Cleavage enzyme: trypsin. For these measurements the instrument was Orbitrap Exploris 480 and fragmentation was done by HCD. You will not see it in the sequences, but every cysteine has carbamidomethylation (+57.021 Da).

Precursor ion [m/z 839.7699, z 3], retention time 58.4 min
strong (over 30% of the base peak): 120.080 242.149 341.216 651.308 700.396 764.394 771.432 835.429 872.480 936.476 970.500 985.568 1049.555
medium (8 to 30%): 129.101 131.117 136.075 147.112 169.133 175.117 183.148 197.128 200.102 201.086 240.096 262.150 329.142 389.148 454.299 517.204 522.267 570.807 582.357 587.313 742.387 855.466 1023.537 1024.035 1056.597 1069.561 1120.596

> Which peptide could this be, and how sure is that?
* LQVIQCIDVAEQALTALEM(+15.99)LSR: high

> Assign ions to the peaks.
242.149,b2
936.476,y8
341.216,b3
872.480,y8-CH4SO
835.429,y7
764.394,y6
1049.555,y9
985.568,y9-CH4SO
771.432,y7-CH4SO
651.308,y5
970.500,b8
700.396,y6-CH4SO
201.086,internal AE
200.102,internal QA
1056.597,y10-CH4SO
587.313,y5-CH4SO
262.150,y2
175.117,y1
329.142,internal AEQ
522.267,y4
1120.596,y10
1069.561,b9
454.299,b4
855.466,b7
517.204,internal QCID
742.387,b6
582.357,b5
389.148,internal CID

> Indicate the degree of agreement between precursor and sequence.
Calculated m/z: 839.7732; error: -4.0 ppm.